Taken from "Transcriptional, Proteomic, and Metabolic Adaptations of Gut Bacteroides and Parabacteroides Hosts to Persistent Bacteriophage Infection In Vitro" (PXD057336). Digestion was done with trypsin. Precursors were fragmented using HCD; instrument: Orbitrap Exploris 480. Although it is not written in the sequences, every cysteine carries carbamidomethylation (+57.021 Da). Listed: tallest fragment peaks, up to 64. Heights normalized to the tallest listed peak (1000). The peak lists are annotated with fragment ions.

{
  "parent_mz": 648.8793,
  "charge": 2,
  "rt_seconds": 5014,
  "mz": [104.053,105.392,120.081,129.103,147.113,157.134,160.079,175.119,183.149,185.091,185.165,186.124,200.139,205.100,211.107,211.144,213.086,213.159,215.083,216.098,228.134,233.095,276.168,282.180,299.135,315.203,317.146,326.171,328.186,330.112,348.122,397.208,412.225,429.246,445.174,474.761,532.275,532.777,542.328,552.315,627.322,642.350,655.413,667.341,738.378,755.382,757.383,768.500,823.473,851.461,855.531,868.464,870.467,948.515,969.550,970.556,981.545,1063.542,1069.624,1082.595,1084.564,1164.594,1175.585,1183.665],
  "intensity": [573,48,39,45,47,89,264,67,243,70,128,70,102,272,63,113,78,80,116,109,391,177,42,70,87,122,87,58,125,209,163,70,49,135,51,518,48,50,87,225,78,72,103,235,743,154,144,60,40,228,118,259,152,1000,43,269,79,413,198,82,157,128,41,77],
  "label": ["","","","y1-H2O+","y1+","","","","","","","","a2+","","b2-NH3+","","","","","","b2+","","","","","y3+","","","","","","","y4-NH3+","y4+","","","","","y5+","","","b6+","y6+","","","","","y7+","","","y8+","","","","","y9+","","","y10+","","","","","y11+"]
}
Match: INVDSLLINPAK 0.99
PTMs: none
Molecular formula: C58H101N15O18
Explained intensity: 19%
Bond coverage: 10 of 11
Precursor neutral mass: 1295.744 Da
Stretches of unproven order: P10-A11
Probable co-eluting peptide: MTDPIADYLTR, 2+, precursor 648.32. Ions: 175.119 is y1+, 233.095 is b2+, 276.168 is y2+, 348.122 is b3+, 445.174 is b4+, 552.315 is y4+, 667.341 is y5+, 738.378 is y6+, 851.461 is y7+, 948.515 is y8+, 1063.542 is y9+, 1164.594 is y10+